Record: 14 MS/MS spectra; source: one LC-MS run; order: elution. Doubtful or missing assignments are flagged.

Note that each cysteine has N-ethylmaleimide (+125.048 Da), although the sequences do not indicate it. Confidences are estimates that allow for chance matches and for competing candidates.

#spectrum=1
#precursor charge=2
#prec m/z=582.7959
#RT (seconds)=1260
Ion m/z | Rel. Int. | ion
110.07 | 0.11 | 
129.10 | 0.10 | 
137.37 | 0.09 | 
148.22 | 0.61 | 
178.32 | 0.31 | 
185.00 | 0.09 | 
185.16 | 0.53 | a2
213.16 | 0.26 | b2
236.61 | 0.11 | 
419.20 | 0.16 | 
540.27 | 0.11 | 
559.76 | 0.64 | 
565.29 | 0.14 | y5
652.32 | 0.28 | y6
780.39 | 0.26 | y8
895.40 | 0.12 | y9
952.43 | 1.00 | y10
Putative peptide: VLGDGASTTTSR
Conf.: fairly high

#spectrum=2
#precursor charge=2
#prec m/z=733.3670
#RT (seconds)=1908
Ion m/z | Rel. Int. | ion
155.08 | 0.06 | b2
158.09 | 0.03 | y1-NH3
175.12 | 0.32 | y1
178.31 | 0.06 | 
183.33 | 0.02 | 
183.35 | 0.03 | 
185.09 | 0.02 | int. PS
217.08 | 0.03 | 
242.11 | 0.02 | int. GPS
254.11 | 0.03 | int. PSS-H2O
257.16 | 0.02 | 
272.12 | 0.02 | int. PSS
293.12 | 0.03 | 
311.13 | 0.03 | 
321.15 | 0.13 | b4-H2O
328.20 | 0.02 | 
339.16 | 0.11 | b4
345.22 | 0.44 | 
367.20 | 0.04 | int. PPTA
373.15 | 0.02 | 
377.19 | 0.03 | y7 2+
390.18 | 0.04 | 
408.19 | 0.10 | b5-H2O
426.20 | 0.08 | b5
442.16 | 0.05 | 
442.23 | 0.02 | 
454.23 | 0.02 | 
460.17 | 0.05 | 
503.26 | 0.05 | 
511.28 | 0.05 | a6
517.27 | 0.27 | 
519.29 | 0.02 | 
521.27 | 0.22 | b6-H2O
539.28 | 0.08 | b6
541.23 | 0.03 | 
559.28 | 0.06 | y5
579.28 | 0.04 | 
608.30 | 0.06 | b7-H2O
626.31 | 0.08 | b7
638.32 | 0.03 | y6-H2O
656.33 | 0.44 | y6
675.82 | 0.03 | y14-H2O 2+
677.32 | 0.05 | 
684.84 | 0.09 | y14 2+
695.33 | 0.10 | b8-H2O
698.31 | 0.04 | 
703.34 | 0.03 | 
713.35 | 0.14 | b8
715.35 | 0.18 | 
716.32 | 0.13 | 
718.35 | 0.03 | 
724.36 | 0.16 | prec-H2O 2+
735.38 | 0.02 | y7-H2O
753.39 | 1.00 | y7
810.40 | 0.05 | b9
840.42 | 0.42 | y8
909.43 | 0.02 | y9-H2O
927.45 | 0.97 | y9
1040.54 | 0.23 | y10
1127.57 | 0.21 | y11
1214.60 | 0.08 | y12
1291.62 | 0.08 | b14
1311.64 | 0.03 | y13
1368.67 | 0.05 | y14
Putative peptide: PGPSSISSPPPTADR
Conf.: high

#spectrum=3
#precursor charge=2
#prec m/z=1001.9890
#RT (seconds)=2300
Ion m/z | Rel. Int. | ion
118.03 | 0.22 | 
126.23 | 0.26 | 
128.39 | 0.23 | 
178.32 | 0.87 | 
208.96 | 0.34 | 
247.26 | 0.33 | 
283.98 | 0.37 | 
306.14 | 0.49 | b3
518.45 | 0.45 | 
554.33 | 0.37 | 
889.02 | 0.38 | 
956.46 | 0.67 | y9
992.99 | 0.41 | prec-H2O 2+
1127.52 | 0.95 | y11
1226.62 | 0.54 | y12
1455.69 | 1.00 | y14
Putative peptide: AAYLETQVGNPEGADKPN(deam)K
Conf.: low

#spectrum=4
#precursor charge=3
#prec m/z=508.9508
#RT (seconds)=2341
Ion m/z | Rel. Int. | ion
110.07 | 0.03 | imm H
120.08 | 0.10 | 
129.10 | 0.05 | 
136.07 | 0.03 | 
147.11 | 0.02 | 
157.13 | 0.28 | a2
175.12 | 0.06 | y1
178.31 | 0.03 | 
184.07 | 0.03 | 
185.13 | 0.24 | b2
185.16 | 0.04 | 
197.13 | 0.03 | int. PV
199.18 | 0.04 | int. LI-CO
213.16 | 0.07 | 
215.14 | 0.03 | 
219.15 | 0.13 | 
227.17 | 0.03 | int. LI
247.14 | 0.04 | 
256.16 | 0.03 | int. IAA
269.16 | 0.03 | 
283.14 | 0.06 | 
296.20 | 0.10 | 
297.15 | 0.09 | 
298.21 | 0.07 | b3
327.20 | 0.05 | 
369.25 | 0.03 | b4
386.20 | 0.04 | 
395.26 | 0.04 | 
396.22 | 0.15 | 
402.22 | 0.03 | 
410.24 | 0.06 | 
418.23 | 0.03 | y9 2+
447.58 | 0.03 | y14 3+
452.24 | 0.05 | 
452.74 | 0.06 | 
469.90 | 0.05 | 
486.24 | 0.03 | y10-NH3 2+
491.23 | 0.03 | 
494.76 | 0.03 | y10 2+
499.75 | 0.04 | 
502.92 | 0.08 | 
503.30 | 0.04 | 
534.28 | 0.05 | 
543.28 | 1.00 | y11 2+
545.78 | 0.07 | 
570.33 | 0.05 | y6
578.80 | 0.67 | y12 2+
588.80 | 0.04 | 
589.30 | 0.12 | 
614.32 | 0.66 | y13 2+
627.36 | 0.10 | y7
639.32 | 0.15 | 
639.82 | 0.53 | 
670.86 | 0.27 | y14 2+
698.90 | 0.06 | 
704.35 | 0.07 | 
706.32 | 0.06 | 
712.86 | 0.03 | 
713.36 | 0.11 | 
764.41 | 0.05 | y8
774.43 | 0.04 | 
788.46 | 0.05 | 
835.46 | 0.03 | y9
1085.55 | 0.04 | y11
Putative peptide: ALIAAPH(ox)AHGGPVAAR
Conf.: fairly high

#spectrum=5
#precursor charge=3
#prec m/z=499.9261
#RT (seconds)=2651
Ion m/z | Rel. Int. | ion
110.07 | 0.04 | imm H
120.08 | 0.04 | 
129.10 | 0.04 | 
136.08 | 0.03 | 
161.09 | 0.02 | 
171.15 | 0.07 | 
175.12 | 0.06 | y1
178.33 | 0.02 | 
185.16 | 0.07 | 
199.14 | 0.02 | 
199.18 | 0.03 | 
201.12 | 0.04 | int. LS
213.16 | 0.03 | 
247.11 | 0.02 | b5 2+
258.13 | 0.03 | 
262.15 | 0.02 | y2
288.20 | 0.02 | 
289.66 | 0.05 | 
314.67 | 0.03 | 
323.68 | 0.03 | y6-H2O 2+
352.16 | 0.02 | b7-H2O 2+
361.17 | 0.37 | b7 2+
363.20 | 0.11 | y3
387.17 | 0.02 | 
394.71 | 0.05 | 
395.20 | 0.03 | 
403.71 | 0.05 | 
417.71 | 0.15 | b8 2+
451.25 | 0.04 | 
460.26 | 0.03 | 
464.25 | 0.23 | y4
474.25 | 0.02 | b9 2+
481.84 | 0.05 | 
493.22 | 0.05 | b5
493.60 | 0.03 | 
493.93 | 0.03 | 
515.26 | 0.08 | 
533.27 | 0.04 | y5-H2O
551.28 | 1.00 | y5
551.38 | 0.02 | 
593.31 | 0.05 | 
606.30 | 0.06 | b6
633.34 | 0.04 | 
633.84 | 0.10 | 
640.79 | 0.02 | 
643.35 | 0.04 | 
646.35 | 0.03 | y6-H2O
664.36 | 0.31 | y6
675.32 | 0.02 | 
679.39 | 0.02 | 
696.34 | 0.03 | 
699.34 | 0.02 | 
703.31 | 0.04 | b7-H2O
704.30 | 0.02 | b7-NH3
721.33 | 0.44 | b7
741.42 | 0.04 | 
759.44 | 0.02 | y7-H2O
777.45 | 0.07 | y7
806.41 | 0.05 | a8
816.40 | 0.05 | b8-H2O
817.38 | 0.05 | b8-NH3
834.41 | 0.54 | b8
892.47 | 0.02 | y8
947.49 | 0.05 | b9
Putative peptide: PSHGNLDLLSTTSR
Conf.: high

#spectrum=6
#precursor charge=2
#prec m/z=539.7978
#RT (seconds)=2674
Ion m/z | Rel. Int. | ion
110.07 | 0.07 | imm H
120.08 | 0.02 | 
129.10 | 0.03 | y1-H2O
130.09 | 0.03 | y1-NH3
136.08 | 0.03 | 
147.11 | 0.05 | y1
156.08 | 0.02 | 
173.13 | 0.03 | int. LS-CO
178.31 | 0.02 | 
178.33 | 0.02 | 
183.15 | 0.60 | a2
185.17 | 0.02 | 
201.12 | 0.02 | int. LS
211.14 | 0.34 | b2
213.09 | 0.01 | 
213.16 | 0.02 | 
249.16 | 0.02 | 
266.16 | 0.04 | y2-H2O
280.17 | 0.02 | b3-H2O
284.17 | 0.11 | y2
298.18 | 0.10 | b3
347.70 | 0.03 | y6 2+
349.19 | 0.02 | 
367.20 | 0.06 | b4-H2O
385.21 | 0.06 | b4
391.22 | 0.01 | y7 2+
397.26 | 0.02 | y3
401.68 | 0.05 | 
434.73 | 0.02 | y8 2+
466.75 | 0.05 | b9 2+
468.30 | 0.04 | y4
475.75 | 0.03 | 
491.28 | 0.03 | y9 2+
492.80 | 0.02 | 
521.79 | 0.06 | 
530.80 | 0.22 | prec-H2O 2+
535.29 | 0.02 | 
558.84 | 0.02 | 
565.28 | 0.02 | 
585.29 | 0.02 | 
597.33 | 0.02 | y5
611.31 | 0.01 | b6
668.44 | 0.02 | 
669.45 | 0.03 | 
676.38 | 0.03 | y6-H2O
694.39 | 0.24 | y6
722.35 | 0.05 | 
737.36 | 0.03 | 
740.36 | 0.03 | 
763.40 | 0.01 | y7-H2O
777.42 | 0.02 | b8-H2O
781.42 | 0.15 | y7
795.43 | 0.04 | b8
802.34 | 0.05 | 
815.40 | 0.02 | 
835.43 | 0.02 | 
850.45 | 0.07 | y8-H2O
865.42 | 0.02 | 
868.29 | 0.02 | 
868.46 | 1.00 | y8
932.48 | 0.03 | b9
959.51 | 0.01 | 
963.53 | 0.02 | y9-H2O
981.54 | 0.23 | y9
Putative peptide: PLSSPEALHK
Conf.: high

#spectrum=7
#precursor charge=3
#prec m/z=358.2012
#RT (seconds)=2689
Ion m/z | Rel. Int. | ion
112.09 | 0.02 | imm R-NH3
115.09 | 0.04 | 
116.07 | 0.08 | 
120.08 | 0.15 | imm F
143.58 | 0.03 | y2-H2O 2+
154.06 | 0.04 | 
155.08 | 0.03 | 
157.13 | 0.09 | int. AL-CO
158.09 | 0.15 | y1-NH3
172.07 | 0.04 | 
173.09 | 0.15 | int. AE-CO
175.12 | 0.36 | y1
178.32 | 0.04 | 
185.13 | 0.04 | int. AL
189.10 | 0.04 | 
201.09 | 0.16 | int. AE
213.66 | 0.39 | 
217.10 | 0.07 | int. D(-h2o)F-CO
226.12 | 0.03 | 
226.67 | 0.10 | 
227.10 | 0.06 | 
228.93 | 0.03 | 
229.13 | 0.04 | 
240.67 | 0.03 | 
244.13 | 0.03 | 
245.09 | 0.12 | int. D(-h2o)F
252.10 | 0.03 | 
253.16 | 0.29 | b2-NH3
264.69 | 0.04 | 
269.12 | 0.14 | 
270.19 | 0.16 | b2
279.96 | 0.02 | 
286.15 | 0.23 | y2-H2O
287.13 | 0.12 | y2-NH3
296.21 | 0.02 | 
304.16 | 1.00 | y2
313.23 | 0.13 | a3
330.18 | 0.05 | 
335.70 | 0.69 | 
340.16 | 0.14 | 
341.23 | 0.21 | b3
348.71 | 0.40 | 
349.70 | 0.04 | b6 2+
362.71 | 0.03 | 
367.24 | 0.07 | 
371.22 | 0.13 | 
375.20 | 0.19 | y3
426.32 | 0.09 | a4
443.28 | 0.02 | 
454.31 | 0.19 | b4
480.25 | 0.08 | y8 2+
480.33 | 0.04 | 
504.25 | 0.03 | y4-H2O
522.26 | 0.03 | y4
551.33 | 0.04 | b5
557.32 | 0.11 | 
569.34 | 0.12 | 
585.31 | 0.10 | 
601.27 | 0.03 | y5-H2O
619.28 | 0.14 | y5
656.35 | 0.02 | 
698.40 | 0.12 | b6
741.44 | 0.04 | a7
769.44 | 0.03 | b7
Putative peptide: LRALD(-h2o)FAER
Conf.: fairly high

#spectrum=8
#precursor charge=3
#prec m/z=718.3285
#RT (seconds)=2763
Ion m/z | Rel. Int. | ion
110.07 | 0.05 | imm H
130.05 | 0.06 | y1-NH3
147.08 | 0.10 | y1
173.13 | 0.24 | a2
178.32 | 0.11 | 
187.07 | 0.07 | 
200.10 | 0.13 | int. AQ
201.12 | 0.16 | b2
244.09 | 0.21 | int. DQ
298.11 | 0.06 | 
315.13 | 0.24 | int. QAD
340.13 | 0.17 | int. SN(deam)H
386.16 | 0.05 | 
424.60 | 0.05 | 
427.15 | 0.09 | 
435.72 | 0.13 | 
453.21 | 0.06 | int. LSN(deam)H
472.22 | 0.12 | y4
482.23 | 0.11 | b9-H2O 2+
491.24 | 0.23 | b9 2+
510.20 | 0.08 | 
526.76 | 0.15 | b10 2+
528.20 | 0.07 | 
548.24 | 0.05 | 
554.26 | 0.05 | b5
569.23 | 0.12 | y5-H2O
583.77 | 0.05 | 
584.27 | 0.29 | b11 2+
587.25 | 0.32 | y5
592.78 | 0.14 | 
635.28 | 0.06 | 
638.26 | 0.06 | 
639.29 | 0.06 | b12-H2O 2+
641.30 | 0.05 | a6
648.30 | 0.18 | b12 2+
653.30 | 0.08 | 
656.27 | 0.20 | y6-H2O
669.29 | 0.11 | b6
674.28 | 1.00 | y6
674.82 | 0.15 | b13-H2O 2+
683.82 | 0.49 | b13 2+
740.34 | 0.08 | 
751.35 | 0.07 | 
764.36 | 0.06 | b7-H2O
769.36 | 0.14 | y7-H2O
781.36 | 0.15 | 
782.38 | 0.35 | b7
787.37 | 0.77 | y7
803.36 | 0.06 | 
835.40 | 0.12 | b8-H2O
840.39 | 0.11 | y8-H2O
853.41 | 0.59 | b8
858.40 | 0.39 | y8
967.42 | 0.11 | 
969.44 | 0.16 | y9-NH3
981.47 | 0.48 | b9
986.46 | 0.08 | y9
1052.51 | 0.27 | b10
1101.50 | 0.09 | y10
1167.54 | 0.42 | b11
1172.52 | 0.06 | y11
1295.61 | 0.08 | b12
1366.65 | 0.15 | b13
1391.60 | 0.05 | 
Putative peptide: SLSEHDLAQADQALSN(deam)HSTQ
Conf.: high

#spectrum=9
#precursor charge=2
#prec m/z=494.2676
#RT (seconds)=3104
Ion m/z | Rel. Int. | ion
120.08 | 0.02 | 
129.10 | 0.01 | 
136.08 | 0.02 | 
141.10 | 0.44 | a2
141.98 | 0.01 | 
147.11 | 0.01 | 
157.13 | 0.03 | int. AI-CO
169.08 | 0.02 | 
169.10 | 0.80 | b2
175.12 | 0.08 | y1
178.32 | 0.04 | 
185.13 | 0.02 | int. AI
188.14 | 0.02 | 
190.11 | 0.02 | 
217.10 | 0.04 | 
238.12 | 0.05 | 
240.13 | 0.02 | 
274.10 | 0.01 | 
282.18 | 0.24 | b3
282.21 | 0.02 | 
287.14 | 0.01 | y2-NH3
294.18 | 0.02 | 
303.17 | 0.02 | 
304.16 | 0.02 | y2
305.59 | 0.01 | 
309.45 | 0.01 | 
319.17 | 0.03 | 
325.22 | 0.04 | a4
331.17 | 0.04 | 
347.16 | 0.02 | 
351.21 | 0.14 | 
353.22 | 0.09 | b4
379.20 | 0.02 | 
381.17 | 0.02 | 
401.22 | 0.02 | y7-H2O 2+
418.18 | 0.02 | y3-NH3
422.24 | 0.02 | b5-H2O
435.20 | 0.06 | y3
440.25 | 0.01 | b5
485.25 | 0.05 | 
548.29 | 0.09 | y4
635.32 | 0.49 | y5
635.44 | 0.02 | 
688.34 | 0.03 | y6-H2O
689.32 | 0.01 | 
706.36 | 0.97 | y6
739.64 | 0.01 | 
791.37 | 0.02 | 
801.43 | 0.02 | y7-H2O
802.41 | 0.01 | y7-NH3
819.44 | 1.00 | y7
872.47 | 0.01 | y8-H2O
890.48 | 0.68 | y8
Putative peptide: PAIASLMER
Conf.: high

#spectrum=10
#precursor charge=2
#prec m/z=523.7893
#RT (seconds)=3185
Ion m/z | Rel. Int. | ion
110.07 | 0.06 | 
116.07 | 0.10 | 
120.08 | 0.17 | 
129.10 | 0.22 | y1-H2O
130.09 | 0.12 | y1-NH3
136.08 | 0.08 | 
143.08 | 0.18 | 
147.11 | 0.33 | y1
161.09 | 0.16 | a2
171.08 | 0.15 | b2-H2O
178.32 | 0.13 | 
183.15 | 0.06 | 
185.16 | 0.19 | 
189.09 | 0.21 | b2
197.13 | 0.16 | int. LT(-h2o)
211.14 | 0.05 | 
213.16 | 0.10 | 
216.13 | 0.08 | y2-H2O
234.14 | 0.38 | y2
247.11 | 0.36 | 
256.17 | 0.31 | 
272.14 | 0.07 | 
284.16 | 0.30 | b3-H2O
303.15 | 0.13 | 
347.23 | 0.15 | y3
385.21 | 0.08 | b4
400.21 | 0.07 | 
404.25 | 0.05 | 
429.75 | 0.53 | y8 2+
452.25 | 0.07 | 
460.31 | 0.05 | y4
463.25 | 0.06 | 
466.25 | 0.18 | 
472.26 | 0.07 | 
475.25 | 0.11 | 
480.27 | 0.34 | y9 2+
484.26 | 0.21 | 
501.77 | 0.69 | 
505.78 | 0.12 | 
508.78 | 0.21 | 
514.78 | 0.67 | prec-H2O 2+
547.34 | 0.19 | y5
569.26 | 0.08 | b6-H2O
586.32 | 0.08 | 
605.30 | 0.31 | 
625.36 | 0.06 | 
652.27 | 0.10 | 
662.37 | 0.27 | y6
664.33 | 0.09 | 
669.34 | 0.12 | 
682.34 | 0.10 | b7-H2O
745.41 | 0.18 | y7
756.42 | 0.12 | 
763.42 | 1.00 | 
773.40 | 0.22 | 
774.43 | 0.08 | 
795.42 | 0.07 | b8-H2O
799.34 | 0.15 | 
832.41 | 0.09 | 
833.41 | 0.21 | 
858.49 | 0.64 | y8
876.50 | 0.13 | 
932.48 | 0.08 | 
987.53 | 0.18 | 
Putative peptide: STLT(-h2o)DSLLSK
Conf.: low
Alternatives: ST(-h2o)LTDSLLSK - very low; S(-h2o)TLTDSLLSK - very low

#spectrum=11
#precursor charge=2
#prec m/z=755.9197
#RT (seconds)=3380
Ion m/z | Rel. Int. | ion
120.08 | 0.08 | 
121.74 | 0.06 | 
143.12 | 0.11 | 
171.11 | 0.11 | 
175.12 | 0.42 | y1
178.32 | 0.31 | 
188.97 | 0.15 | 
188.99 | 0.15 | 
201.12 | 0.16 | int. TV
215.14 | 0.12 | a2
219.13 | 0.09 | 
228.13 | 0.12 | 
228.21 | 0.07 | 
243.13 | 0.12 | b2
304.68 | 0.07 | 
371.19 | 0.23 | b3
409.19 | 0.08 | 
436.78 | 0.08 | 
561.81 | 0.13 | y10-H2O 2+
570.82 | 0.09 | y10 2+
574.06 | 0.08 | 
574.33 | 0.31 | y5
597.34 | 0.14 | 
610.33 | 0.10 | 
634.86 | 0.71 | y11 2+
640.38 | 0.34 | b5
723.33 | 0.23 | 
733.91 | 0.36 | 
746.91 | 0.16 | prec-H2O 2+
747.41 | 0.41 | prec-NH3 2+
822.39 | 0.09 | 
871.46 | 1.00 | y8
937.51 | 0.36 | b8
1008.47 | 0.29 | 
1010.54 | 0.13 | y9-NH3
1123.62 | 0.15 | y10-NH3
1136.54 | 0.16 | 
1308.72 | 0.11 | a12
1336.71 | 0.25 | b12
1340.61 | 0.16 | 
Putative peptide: LEQLRPAEAQTVR
Conf.: fairly high

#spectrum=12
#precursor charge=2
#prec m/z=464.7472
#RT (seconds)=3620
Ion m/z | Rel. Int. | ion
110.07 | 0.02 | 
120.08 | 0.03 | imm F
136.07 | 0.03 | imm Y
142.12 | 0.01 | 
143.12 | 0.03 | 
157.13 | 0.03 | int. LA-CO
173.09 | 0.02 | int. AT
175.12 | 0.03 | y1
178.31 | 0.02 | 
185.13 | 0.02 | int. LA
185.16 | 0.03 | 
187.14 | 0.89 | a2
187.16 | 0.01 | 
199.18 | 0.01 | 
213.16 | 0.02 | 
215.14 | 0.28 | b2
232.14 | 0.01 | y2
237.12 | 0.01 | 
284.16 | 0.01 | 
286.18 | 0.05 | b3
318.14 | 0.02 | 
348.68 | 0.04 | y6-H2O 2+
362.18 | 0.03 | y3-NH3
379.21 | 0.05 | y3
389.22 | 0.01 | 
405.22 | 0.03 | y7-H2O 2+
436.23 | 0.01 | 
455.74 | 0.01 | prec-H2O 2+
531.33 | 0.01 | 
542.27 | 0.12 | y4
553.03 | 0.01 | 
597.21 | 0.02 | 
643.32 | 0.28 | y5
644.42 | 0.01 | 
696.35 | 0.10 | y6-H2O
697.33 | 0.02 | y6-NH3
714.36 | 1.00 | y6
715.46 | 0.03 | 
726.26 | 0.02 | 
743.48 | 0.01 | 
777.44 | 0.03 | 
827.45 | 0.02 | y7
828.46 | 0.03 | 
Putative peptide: TLATYFGR
Conf.: high

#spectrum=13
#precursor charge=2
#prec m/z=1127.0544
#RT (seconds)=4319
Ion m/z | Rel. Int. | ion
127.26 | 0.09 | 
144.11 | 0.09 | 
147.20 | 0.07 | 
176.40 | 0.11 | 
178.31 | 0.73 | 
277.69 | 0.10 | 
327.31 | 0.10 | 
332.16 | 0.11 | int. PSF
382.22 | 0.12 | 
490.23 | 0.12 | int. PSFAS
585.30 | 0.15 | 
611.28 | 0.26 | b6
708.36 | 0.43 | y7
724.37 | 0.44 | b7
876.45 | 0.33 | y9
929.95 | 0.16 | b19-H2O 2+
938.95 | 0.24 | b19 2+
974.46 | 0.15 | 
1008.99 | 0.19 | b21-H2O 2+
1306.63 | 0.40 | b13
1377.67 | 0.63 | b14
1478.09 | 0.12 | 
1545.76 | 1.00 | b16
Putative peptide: SESVHALPTPTADAPAPSFASLS
Conf.: fairly high

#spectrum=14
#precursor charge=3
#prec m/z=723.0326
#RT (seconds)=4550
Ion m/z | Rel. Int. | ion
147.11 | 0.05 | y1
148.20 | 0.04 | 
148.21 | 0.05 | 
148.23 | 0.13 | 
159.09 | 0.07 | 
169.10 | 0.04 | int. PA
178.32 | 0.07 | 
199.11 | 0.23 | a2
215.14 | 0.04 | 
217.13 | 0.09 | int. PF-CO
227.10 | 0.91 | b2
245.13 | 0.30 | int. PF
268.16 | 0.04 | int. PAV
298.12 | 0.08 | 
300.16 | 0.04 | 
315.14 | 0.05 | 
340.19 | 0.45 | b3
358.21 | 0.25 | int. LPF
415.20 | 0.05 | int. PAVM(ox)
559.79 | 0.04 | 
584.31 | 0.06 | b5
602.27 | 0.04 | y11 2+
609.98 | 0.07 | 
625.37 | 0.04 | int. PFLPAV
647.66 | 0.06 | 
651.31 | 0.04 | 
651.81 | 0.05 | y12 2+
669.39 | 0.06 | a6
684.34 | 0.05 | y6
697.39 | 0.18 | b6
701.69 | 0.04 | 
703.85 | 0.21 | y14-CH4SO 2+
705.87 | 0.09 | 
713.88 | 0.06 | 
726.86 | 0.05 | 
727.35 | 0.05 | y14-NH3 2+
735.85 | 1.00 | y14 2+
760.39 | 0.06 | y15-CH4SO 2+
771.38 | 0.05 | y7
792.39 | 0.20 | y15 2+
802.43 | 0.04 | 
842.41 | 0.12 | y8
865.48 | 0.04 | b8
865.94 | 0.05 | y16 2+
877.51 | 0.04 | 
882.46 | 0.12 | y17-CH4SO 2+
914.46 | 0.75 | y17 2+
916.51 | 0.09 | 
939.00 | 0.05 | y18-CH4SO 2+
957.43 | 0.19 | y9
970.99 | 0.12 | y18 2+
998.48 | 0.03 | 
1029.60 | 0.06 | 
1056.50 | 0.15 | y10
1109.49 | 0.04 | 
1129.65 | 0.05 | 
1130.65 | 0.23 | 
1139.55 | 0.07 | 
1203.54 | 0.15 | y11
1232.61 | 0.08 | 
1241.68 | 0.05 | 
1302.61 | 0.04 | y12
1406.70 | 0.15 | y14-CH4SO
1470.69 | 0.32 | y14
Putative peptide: PELPFLPAVM(ox)VDASHANSQK
Conf.: high

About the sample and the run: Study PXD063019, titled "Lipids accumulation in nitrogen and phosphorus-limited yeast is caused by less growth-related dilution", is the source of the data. The study's record names Yarrowia lipolytica and Rhodotorula toruloides. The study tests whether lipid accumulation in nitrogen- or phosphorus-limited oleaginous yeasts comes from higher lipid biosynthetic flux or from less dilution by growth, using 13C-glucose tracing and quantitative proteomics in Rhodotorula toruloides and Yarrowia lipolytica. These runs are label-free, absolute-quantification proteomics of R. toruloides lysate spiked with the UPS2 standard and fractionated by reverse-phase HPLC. Recorded for this sample: strain: IFO0880; material: cells; method: label-free data-dependent acquisition, Orbitrap Fusion Lumos. Digestion protease: trypsin. Fragmentation type: HCD.